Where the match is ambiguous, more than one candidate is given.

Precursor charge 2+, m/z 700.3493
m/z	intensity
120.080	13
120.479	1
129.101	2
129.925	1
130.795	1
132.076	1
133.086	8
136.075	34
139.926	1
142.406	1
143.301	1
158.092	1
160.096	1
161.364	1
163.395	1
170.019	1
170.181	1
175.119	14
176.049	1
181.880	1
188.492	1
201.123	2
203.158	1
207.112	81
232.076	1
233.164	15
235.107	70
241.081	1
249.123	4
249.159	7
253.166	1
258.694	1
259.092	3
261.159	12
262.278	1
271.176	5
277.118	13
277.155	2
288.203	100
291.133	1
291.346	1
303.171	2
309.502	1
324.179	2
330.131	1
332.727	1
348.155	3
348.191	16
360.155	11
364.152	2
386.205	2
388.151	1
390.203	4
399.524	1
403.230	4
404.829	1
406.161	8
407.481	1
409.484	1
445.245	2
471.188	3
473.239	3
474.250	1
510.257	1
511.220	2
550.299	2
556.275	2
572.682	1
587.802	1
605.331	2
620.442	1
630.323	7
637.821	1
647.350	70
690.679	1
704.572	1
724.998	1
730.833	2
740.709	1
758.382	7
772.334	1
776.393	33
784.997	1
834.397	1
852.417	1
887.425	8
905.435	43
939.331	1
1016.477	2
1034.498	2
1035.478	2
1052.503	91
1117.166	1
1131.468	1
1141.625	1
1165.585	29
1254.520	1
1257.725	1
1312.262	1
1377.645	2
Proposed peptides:
#1 AYIFEEPFDIR 0.99
Formula: C67H94N14O19
Precursor mass error: +1.5 ppm
Source protein: ATP-dependent 6-phosphofructokinase, platelet type (PFKP, Q01813)
Organism: Homo sapiens
Stretches of unproven order: A1-Y2
Peak assignments:
175.119  y1
288.203  y2
403.230  y3
550.299  y4
647.350  y5
324.179  y5++
776.393  y6
905.435  y7
1052.503  y8
1165.585  y9
235.107  b2
348.191  b3
158.092  y1-NH3
271.176  y2-NH3
386.205  y3-NH3
630.323  y5-NH3
758.382  y6-H2O
887.425  y7-H2O
1034.498  y8-H2O
1035.478  y8-NH3
207.112  a2
233.164  internal IF-CO
241.081  internal EE-H2O
249.123  internal FE-CO
249.159  internal YI-CO
259.092  internal EE
261.159  internal IF
277.118  internal FE
277.155  internal YI
360.155  internal PFD
388.151  internal FEE-H2O
390.203  internal IFE
406.161  internal FEE
473.239  internal PFDI
120.080  imm(F)
136.075  imm(Y)

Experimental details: Organism(s): Homo sapiens. Fragmentation was done with HCD.